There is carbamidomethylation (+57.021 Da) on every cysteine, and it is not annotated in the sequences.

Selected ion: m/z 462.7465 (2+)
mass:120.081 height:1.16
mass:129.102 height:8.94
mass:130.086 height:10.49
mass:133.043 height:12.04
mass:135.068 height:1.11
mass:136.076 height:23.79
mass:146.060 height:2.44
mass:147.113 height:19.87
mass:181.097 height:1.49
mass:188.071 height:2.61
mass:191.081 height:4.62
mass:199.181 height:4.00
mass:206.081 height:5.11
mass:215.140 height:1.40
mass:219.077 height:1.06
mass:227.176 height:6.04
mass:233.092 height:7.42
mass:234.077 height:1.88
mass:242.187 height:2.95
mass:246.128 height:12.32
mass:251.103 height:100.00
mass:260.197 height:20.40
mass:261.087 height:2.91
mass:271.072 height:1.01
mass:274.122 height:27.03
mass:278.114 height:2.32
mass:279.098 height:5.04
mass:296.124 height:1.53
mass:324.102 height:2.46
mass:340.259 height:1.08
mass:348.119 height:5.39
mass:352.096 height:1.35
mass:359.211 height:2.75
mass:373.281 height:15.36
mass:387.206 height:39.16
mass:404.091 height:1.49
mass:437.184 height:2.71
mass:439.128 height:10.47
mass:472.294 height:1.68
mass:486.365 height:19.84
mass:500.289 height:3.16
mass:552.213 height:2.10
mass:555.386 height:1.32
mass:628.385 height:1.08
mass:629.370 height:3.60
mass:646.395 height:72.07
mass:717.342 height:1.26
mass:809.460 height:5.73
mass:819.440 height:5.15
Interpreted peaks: 147.11 [y1] | 260.20 [y2] | 373.28 [y3] | 486.37 [y4] | 646.40 [y5] | 809.46 [y6] | 279.10 [b2] | 439.13 [b3] | 552.21 [b4] | 129.10 [y1-H2O] | 130.09 [y1-NH3] | 242.19 [y2-H2O] | 629.37 [y5-NH3] | 261.09 [b2-H2O] | 251.10 [a2] | 199.18 [int(LL-CO)] | 227.18 [int(LL)] | 246.13 [int(CL-CO)] | 274.12 [int(CL)] | 324.10 [int(YC)] | 340.26 [int(LLL)] | 387.21 [int(CLL)] | 437.18 [int(YCL)] | 500.29 [int(CLLL)] | 133.04 [imm C(cam)] | 136.08 [imm Y]
Suggested sequence: DYCLLLK [very strong]
Elemental formula: C42H69N9O12S | Calculated monoisotopic mass: 923.4786 Da | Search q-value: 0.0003 | Residues whose order the peaks leave open: none

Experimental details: The peptides result from digestion with trypsin. Spectra were acquired on Orbitrap Exploris 480.